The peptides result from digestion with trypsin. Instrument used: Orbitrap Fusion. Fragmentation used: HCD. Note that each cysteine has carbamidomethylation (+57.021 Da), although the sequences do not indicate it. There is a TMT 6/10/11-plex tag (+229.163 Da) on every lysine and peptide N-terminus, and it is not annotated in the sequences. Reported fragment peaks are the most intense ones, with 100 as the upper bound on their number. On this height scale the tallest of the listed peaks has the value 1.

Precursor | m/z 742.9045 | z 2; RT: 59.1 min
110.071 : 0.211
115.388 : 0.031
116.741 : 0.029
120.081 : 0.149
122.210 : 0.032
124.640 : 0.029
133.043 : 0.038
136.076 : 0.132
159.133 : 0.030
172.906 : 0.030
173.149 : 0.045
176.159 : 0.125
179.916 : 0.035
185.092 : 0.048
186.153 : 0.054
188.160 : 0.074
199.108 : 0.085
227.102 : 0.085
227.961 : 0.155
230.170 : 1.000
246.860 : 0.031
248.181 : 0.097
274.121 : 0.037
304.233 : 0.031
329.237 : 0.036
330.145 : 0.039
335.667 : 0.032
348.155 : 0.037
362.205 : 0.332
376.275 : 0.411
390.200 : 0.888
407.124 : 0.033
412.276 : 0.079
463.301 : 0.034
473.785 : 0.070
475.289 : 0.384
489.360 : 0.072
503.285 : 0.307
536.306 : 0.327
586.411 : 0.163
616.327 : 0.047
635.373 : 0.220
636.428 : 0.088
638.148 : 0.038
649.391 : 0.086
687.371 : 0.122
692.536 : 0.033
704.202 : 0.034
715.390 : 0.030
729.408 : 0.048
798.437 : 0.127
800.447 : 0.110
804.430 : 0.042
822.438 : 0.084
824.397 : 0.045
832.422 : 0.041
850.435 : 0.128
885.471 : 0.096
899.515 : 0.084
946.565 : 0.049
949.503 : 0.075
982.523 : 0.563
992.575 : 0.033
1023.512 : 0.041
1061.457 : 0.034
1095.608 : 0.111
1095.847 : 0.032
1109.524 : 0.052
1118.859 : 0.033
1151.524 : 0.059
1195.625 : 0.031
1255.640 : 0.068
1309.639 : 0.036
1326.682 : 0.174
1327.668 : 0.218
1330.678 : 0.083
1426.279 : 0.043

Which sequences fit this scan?
CLPSYVCK
Probability: 99%

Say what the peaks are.
* 230.17 = cleaved tag
* 390.20 = b1
* 982.52 = y6
* 376.28 = y1
* 475.29 = a2
* 362.21 = a1
* 536.31 = y2
* 503.29 = b2
* 635.37 = y3
* 136.08 = Imm-Y
* 850.44 = b5
* 798.44 = y4
* 687.37 = b4
* 1095.61 = y7
* 885.47 = y5
* 822.44 = a5
* 949.50 = b6
* 1109.52 = b7
* 185.09 = internal-PS
* 832.42 = b5-H2O
* 330.15 = internal-PSY-H2O
* 133.04 = Imm-C(cam)
* 348.16 = internal-PSY

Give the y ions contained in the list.
y1, y2, y3, y4, y5, y6 and y7.